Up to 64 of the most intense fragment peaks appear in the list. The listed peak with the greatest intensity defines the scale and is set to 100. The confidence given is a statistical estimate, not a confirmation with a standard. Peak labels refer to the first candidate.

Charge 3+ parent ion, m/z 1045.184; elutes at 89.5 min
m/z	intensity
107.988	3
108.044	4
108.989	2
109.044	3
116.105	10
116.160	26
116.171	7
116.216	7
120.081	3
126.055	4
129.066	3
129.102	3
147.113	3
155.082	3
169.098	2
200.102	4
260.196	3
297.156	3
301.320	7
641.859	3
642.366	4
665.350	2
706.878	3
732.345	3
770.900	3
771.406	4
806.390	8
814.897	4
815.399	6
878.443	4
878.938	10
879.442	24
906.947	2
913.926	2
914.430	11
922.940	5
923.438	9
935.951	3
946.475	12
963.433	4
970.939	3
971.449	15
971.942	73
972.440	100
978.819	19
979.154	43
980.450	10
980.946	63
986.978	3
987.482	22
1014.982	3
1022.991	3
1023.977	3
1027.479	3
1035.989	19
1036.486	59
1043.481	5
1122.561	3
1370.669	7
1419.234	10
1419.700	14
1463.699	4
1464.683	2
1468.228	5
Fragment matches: 147.113 -> y_1 +K; 260.196 -> y_2 +L; 665.350 -> y_5 +FEE; 1122.561 -> y_9; 1463.699 -> y_12 +PED; 732.345 -> y_12++; 1370.669 -> y_25++; 978.819 -> y_27+++ +PP; 129.066 -> b_2 +GA; 200.102 -> b_3 +A; 297.156 -> b_4 +P; 914.430 -> b_11; 129.102 -> y_1-H2O; 1023.977 -> y_18-NH3++; 120.081 -> Imm-F; 979.154 -> y_27+++ 13C
Likeliest peptide: GAAPPPAASGHRELALSSPEDLTQDFEELK
Reliability: highly likely
Mods: none; Monoisotopic mass: 3132.5364 Da; Matched intensity: 17%; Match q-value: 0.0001; Protein match: Microtubule-associated protein 1A (Map1a, Q9QYR6); Residues: 510-539; Measured neutral mass: 3132.530 Da

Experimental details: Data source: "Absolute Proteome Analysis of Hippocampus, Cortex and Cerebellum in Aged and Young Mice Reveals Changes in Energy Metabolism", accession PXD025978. Sample source (organism): Mus musculus. Conditions of this sample: strain: C57BL/10J; extract: SDS lysate, MED FASP LysC and trypsin digest. Protease used: trypsin. Which instrument and fragmentation? Q Exactive HF and HCD.